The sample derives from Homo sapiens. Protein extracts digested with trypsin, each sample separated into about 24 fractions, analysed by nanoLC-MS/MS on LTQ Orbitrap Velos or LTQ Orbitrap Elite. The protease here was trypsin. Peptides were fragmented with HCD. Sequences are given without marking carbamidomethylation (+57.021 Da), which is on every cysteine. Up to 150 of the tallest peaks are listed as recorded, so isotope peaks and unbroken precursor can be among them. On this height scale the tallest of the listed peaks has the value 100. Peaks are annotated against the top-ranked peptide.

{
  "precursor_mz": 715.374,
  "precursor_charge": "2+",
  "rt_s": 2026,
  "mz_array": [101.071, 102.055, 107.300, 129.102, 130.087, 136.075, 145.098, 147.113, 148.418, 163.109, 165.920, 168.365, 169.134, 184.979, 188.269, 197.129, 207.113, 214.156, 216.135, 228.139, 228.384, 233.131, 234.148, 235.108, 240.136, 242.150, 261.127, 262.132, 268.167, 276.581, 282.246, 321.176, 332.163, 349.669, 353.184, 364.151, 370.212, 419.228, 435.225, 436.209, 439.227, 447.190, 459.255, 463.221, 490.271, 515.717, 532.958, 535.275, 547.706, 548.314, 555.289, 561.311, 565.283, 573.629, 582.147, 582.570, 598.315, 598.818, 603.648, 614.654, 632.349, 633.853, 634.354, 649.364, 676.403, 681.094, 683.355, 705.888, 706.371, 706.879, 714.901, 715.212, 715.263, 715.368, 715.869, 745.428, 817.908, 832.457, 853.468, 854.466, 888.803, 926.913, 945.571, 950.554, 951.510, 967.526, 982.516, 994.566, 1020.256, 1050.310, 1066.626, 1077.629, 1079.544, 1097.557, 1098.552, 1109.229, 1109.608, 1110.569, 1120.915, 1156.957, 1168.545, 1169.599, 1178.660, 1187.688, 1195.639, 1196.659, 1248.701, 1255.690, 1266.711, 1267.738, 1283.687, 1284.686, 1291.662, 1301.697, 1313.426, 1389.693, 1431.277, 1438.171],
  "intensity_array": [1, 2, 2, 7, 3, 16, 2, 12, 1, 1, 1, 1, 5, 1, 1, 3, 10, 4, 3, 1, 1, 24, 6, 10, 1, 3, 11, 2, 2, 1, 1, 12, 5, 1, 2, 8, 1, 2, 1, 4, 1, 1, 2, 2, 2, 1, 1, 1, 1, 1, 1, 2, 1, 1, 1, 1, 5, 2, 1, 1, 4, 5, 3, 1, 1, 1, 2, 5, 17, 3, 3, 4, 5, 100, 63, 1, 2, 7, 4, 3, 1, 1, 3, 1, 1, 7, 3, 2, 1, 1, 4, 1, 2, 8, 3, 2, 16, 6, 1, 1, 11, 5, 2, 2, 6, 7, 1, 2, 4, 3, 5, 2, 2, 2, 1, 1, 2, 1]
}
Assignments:
ion	m/z
y1+	147.113
y2+	234.148
y3+	321.176
y4+	436.209
y5+	535.275
y6++	349.669
y8+	967.526
y10+	1195.639
y10++	598.315
y11++	633.853
b2+	235.108
b3+	364.151
b4+	463.221
b9++	555.289
y1-H2O+	129.102
y1-NH3+	130.087
y2-H2O+	216.135
b7-H2O++	439.227
a2+	207.113
a4+	435.225
p-H2O++	706.371
p++	715.368
imm(E)	102.055
imm(Y)	136.075
y10++ isotope	598.818
y11++ isotope	634.354
p++ isotope	715.869
Putative peptide: YAEVLRYVDSSK - almost certain, 99%
Mods: none
Elemental formula: C64H100N16O21
Theoretical neutral mass: 1428.7249 Da
Protein: Peptidyl-prolyl cis-trans isomerase D (PPID, Q08752)
Protein's organism: Homo sapiens
Stretches of unproven order: L5-R6